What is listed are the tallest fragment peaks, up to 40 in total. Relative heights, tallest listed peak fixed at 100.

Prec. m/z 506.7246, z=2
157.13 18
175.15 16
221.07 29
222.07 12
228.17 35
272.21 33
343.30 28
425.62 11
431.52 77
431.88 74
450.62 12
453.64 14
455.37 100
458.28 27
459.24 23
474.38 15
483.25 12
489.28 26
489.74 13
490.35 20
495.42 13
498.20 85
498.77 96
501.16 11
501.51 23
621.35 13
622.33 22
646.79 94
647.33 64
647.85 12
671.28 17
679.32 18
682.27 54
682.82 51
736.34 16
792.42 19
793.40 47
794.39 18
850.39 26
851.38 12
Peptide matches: {"YGGGGYDAPR": "fairly confident, 90%"}
Modified residues: none
Molecular formula: C44H61N13O15
Calculated mass: 1011.4410 Da
Matched intensity: 14%
Source protein: C3H1-type domain-containing protein (AB1Y20_018898, A0AB34JPR5)
Residues: 166-175
Protein's organism: Prymnesium parvum
Labelled peaks: y1 175.15, y2 272.21, y3 343.30, y4 458.28, y5 621.35, y8 792.42, b2 221.07, y1-H2O 157.13

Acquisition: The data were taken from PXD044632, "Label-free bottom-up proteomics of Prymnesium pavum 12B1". Material from Prymnesium parvum was analysed. Sample details: strain: 12B1; material: lyophilized cell pellet; extract: tryptic peptides (urea/SDS lysate). Proteins were subjected to digestion with trypsin. The spectra come from Orbitrap Fusion, and fragmentation was by CID. Low-resolution MS/MS; allow 0.5 m/z on fragment masses.